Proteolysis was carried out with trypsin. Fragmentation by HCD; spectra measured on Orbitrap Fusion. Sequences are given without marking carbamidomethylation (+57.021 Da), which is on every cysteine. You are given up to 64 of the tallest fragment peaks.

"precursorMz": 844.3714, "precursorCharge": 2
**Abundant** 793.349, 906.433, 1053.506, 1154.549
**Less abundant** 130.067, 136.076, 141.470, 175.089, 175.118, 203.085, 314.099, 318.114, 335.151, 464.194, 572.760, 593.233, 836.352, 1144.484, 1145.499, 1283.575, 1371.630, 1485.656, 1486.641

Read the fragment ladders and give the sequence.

In neutral form, the 2+ precursor at m/z 844.3714 has a mass of 1686.728 Da.

The y series is read from the C-terminus and starts from water plus a proton (19.018):
y1 175.118: +156.100 = R
y2 335.151: +160.033 = C(+57.02)
y3 464.194: +129.043 = E
y4 593.233: +129.039 = E
y6 793.349: +200.116 = a gap that fits L/I + S, or T + V (order open)
y7 906.433: +113.084 = L/I
y8 1053.506: +147.073 = F
y9 1154.549: +101.043 = T
y10 1283.575: +129.026 = E
Last y -> MH+ (whole peptide): 404.16 = an unresolved gap

Beginning at a proton (1.007), read the b ions from the N-terminus:
b2 203.085: +202.078 = a gap that fits A + M, or D + S, or T + T (order open)
b3 318.114: +115.029 = D

The complement of y 1283.575 lies 87.05 from b 318.114: S

Putting the steps together: <gap 202.078>DSETFL<gap 200.116>EECR. This is not a full sequence. Mass does not tell L from I, so L stands for either.

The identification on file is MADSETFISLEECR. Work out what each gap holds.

202.078 = MA (calculated 202.078)
200.116 = SL (calculated 200.116)
The peptide's calculated mass is 1686.723 Da.

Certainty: 0.99
Annotation:
m/z 175.12: y1 +R
m/z 335.15: y2 +C
m/z 464.19: y3 +E
m/z 593.23: y4 +E
m/z 793.35: y6 +SL
m/z 906.43: y7 +I
m/z 1053.51: y8 +F
m/z 1154.55: y9 +T
m/z 1283.58: y10 +E
m/z 1485.66: y12 +DS
m/z 203.09: b2 +MA
m/z 318.11: b3 +D
m/z 175.09: a2